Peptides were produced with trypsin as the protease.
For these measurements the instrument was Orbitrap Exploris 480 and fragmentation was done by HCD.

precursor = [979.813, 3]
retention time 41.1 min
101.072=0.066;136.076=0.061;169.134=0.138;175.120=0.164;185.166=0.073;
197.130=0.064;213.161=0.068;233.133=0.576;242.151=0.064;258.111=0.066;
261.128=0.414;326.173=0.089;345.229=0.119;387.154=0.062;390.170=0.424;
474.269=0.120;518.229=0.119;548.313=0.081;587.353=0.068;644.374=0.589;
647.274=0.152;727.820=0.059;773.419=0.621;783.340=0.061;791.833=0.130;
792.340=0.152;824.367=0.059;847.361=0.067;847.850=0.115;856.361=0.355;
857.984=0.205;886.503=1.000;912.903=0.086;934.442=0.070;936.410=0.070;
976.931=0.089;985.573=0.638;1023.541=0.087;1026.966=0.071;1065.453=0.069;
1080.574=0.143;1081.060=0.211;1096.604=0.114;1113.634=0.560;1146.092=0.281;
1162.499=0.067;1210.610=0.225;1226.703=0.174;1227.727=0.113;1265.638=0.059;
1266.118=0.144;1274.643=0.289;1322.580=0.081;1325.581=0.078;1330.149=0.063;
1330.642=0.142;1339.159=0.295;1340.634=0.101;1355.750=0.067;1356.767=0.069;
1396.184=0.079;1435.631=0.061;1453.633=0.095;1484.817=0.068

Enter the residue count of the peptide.
25 residues in total.

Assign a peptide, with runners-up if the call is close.
- M(ox)LEQEMNNRYGAEEIQVLEGLEAVR, 0.99

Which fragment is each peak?
101.07 → imm Q
136.08 → imm Y
175.12 → y1
185.17 → internal-VL-CO
197.13 → b2-CH4SO
213.16 → internal-VL
233.13 → a2
242.15 → internal-IQ
258.11 → internal-EQ
261.13 → b2
326.17 → b3-CH4SO
345.23 → y3
387.15 → internal-EQE
390.17 → b3
474.27 → y4
518.23 → b4
548.31 → y10-H2O++
587.35 → y5
644.37 → y6
647.27 → b5
773.42 → y7
783.34 → b13-NH3++
791.83 → b13++
792.34 → b13++ isotope
847.36 → b14-H2O++
847.85 → b14-NH3++
856.36 → b14++
886.50 → y8
912.90 → b15++
976.93 → b16++
985.57 → y9
1023.54 → y18++
1080.57 → y19++
1096.60 → y10-NH3
1113.63 → y10
1146.09 → y20++
1162.50 → b9
1210.61 → y21++
1226.70 → y11
1265.64 → y22-H2O++
1266.12 → y22-NH3++
1274.64 → y22++
1325.58 → b10
1330.15 → y23-H2O++
1330.64 → y23-NH3++
1339.16 → y23++
1355.75 → y12
1435.63 → b12-H2O
1453.63 → b12
1484.82 → y13

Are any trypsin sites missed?
Missed cleavage count: 1; located after R9.

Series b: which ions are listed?
b2, b3, b4, b5, b9, b10, b12, b13, b14, b15 and b16.

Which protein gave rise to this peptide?
DNA gyrase subunit B (gyrB, A0A1M6D121, Desulfofundulus thermosubterraneus), residues 1 to 25.